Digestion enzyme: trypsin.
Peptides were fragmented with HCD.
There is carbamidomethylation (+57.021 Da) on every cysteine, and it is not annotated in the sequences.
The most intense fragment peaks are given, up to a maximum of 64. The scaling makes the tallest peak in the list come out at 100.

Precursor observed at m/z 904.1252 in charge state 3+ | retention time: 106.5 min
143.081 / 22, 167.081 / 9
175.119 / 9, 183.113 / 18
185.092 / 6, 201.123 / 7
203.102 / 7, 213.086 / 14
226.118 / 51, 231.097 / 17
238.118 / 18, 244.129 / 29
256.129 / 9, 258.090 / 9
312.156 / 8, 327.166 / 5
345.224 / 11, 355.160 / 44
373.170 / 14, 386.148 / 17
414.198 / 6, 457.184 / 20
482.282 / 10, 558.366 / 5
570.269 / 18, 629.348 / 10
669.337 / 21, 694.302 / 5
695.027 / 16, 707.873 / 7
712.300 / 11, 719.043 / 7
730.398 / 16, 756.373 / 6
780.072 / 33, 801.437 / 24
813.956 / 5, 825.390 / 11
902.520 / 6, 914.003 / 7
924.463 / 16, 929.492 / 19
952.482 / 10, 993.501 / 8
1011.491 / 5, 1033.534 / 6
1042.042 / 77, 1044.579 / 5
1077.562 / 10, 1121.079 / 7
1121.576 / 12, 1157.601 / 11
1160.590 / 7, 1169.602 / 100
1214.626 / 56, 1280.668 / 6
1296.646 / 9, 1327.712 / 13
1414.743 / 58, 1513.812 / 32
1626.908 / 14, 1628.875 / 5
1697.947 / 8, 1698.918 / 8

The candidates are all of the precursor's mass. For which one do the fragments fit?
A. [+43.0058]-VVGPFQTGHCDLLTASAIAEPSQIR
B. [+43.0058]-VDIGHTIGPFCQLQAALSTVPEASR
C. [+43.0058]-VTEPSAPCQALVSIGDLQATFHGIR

Answer: C, [+43.0058]-VTEPSAPCQALVSIGDLQATFHGIR. Matched b and y ions stand at 2 for A, 2 for B and 23 for C.

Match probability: 99%
Annotation:
mz,ion
175.119,y1
345.224,y3
482.282,y4
629.348,y5
730.398,y6
801.437,y7
929.492,y8
1157.601,y10
1214.626,y11
1327.712,y12
1414.743,y13
707.873,y13++
1513.812,y14
1626.908,y15
813.956,y15++
1697.947,y16
1042.042,y19++
1077.562,y20++
1121.079,y21++
1169.602,y22++
780.072,y22+++
143.081,b1
244.129,b2
373.170,b3
1033.534,y19-NH3++
1160.590,y22-H2O++
226.118,b2-H2O
355.160,b3-H2O
167.081,int(PS-H2O)
183.113,int(SI-H2O)
185.092,int(PS)
201.123,int(SI)
203.102,int(TE-CO)
213.086,int(TE-H2O)
231.097,int(TE)
238.118,int(PSA-H2O)
256.129,int(PSA)
258.090,int(PC)
386.148,int(PCQ)
414.198,int(GDLQ)
457.184,int(APCQ)
570.269,int(PCQAL)
669.337,int(PCQALV)
1121.576,y21++ isotope